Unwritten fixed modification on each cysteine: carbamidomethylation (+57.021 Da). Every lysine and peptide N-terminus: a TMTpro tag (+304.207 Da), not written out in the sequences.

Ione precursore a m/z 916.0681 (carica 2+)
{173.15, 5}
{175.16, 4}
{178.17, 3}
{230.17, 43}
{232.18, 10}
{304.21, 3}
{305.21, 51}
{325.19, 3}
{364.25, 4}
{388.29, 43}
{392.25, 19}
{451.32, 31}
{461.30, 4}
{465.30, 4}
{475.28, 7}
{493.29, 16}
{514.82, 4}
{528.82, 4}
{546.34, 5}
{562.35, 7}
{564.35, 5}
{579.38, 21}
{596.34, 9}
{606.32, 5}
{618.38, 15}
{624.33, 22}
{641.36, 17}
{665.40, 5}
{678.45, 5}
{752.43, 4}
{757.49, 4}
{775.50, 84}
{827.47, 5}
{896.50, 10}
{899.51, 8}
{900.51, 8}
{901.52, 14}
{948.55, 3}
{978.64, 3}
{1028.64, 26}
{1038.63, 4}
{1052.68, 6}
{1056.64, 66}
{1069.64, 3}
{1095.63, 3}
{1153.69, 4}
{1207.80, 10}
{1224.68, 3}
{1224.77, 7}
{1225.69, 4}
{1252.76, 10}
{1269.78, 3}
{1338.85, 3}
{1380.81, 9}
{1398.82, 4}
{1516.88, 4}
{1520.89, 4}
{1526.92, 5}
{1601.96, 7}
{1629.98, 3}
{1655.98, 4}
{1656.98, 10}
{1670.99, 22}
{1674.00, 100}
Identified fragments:
  451.32 y(1) +K
  579.38 y(2) +Q
  678.45 y(3) +V
  775.50 y(4) +P
  1207.80 y(5) +K
  1338.85 y(6) +M
  392.25 b(1) +S
  493.29 b(2) +T
  624.33 b(3) +M
  1056.64 b(4) +K
  528.82 b(4)(2+)
  1153.69 b(5) +P
  1252.76 b(6) +V
  1380.81 b(7) +Q
  562.35 y(2)-NH3
  757.49 y(4)-H2O
  475.28 b(2)-H2O
  606.32 b(3)-H2O
  1038.63 b(4)-H2O
  364.25 a(1)
  465.30 a(2)
  596.34 a(3)
  1028.64 a(4)
  1224.77 a(6)
  325.19 int(PVQ)
  564.35 int(MK)
  665.40 int(TMK)
  305.21 tag ion
Top candidate: STMKPVQK
Est. probability: 0.99
Next best: none
Modified residues: only the fixed ones; Molecular formula: C63[13C]21H146N14[15N]6O21S; Intensity explained: 53%; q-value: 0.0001; Organism: Mus musculus; Neutral mass: 1830.122 Da; Residues whose order the peaks leave open: none

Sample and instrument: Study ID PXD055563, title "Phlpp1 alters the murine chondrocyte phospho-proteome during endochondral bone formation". This one is from Mus musculus. Conditions of this sample: material: chondrocytes; extract: total protein (unenriched); fraction: 07. The digestion used trypsin. Mass spectrometer used: Orbitrap Fusion Lumos.